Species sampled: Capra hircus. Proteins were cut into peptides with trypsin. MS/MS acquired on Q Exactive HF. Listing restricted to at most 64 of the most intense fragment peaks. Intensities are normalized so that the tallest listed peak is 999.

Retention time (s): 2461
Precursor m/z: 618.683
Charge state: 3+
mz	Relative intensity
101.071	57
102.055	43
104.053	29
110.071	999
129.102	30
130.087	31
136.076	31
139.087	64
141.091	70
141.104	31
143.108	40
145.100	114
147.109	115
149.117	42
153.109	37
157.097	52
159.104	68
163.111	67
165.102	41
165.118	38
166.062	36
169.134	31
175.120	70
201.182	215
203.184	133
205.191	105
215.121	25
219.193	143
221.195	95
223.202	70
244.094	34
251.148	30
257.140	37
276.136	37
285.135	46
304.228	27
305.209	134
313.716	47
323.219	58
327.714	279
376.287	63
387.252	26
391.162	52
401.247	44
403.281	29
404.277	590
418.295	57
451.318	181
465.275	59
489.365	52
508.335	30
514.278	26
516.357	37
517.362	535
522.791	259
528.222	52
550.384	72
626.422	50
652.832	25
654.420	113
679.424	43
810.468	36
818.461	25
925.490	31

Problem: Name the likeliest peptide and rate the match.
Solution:
1. [iTRAQ8plex]-VIHFQDMEVK[iTRAQ8plex] | 99%

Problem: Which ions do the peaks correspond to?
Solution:
101.071	Q immonium
102.055	E immonium
104.053	M immonium
110.071	H immonium
251.148	int IH
257.140	int HF-CO
285.135	int HF
305.209	whole tag
327.714	b3++
376.287	a1
391.162	int FQD
401.247	b4++
404.277	b1
451.318	y1
465.275	b5++
489.365	a2
514.278	b6-NH3++
517.362	b2
522.791	b6++
550.384	y2
626.422	a3
652.832	b8++
654.420	b3
679.424	y3
810.468	y4
925.490	y5

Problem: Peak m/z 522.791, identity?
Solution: Peak at m/z 522.791, assigned b6++: the first 6 residues (VIHFQD), charge 2+.

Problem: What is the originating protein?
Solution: Tripartite motif containing 4 (A0A8C2Y2I8), residues 148 to 157; number of other genes with the same peptide: 2.

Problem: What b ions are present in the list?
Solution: b1, b2, b3, b4, b5, b6 and b8.